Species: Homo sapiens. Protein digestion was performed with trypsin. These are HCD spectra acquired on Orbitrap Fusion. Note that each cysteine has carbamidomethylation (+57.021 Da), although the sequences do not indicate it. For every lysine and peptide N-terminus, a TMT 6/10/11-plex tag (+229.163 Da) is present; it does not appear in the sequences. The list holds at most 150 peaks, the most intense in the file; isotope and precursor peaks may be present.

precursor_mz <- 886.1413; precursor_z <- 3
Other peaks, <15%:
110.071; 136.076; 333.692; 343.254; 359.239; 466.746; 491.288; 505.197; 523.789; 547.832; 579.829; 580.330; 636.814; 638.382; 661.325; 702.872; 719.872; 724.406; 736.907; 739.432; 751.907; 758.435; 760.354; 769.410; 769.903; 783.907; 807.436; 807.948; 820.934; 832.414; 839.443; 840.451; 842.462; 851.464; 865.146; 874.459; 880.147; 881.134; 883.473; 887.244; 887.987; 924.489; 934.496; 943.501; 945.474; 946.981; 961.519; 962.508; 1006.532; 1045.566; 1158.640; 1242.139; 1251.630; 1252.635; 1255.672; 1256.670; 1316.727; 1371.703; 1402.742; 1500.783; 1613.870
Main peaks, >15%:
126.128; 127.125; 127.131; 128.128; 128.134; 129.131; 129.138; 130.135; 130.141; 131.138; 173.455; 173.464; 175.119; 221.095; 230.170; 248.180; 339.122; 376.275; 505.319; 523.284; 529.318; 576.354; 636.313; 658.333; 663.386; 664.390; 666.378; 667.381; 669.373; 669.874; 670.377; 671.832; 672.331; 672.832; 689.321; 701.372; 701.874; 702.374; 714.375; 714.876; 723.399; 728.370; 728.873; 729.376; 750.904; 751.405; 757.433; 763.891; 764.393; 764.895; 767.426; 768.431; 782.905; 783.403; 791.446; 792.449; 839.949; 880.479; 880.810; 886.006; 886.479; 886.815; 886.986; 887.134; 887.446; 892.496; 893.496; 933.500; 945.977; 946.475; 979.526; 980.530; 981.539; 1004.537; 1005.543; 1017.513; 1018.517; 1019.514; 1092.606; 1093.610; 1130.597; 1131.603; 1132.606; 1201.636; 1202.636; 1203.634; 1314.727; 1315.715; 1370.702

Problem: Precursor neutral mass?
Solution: Computed: 2655.402 Da. Method: (m/z − 1.00728) × 3.

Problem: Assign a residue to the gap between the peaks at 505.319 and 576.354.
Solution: The spacing comes out at 71.035. That corresponds to alanine (A), residue mass 71.037.

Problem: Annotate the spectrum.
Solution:
| m/z | ion |
|---|---|
| 505.319 | y2 +KE |
| 576.354 | y3 +A |
| 663.386 | y4 +S |
| 791.446 | y5 +Q |
| 892.496 | y6 +T |
| 979.526 | y7 +S |
| 1092.606 | y8 +I |
| 1255.672 | y9 +Y |
| 1370.702 | y10 +D |
| 962.508 | y15++ |
| 466.746 | b6++ |
| 1045.566 | b7 +L |
| 523.284 | b7++ |
| 1158.640 | b8 +L |
| 579.829 | b8++ |
| 701.372 | b10++ +QD |
| 782.905 | b11++ +Y |
| 839.443 | b12++ +I |
| 961.519 | y7-H2O |
| 924.489 | b14-H2O++ |
| 136.076 | imm. Y |
| 230.170 | whole tag |
| 126.128 | reporter |
| 127.125 | reporter |
| 127.131 | reporter |
| 128.128 | reporter |
| 128.134 | reporter |
| 129.131 | reporter |
| 129.138 | reporter |
| 130.135 | reporter |
| 130.141 | reporter |
| 131.138 | reporter |
| 523.789 | b7++ M+1 |
| 580.330 | b8++ M+1 |
| 664.390 | y4 M+1 |
| 701.874 | b10++ M+1 |
| 702.374 | b10++ M+2 |
| 702.872 | b10++ M+3 |
| 783.403 | b11++ M+1 |
| 783.907 | b11++ M+2 |
| 792.449 | y5 M+1 |
| 893.496 | y6 M+1 |
| 980.530 | y7 M+1 |
| 981.539 | y7 M+2 |
| 1093.610 | y8 M+1 |
| 1256.670 | y9 M+1 |
| 1371.703 | y10 M+1 |

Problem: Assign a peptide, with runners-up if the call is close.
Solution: RM[+15.9949]EAQALLQDYISTQSAKE [99%]

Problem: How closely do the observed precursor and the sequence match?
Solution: The error is +2.9 ppm, given a calculated m/z of 886.1387.

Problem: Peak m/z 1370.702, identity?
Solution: Peak at m/z 1370.702, assigned y10: the last 10 residues (DYISTQSAKE), charge 1+.

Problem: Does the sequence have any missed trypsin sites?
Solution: 2, namely after R1 and K18.